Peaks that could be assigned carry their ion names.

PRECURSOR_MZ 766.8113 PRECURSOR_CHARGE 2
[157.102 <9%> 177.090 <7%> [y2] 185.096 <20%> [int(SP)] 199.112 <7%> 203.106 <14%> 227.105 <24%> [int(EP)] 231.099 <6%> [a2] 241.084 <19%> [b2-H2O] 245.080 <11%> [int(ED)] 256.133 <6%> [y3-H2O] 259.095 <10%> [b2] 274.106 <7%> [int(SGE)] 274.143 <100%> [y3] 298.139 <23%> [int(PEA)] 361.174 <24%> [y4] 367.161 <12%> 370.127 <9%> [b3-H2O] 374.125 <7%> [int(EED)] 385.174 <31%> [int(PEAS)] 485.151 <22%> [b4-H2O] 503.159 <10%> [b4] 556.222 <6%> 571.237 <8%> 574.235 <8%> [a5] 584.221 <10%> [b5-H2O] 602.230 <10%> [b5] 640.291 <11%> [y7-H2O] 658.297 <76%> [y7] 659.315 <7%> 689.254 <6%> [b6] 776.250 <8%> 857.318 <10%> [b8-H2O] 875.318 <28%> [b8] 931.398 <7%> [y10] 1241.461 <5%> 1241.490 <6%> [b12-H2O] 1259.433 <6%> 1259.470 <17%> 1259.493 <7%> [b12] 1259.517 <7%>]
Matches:
  EEEDVSGEPEASPSA, 99%
Formula: C61H93N15O31
Intensity explained: 83%
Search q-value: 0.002
Source protein: Translocon-associated protein subunit alpha (SSR1, P43307)
Protein positions: 69-83
Taxon: Homo sapiens
Stretches of unproven order: E3-D4, G7-E8, P9-A11, S14-A15

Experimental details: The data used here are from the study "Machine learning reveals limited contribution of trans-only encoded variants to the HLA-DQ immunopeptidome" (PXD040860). The sample was obtained from Homo sapiens. Sample conditions: run type: fraction series; strain: IHW09090; material: HLA-homozygous B lymphoblastoid cells; medium: RPMI with 15% fetal bovine serum and sodium pyruvate; extract: HLA-DQ-bound peptides (SPVL3 antibody affinity eluate); fraction: RP-HPLC fraction 15. The peptides went into the measurement without being digested by a protease. Spectrometer: TripleTOF 5600.